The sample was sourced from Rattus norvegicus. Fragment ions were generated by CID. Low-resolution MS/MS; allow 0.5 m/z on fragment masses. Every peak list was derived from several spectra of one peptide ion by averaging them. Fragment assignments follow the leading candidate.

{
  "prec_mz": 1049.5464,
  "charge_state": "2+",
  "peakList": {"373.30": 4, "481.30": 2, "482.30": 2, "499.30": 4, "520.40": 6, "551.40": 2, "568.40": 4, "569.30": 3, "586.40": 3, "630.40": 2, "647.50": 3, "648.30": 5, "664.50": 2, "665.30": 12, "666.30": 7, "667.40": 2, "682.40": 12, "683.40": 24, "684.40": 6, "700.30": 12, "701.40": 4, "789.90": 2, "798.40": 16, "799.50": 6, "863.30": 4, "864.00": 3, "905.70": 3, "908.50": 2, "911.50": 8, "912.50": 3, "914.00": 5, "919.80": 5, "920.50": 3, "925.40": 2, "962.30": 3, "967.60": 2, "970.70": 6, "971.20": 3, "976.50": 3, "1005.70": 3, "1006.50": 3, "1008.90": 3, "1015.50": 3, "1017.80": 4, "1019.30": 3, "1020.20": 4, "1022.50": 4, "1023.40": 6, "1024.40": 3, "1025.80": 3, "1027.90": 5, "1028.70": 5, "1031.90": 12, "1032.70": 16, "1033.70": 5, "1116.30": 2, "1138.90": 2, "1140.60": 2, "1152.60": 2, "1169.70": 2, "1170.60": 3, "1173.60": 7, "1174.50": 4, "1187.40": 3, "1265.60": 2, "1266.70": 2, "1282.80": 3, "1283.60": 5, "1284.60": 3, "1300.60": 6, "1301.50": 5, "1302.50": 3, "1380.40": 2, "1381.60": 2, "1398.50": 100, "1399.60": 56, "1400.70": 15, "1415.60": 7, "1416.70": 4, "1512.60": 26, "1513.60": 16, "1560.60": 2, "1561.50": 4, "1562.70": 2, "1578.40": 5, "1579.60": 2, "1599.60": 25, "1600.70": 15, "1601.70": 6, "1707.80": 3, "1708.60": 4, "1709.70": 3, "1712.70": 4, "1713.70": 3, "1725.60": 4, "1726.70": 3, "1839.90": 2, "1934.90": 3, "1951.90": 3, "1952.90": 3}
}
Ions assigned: 373.30 -> y3, 481.30 -> b5-H2O, 482.30 -> b5-NH3, 499.30 -> b5, 520.40 -> y4, 568.40 -> b6-H2O, 586.40 -> b6, 665.30 -> y5-H2O, 682.40 -> b7-H2O, 683.40 -> y5, 684.40 -> y5 iso1, 700.30 -> b7, 701.40 -> b7 iso1, 798.40 -> y6, 799.50 -> y6 iso1, 911.50 -> y7, 912.50 -> y7 iso1, 914.00 -> y15++, 925.40 -> b9, 1022.50 -> b10-H2O, 1023.40 -> b10-NH3, 1024.40 -> b10-NH3 iso1, 1173.60 -> y9, 1174.50 -> y9 iso1, 1300.60 -> b12, 1301.50 -> b12 iso1, 1398.50 -> y11, 1399.60 -> y11 iso1, 1415.60 -> b13, 1416.70 -> b13 iso1, 1512.60 -> y12, 1513.60 -> y12 iso1, 1560.60 -> b14-H2O, 1599.60 -> y13, 1600.70 -> y13 iso1, 1707.80 -> b15-H2O, 1934.90 -> b17-NH3, 1951.90 -> b17, 1952.90 -> b17 iso1
Candidates, best first: {"ASLNLSNPQDFIDYFLIK": "99%"}
Mods: none | Formula: C98H148N22O29 | Theoretical neutral mass: 2097.0783 Da | Share of listed intensity explained: 65% | From protein: Cytochrome P450 2C70 (Cyp2c70, P19225) | Organism: Rattus norvegicus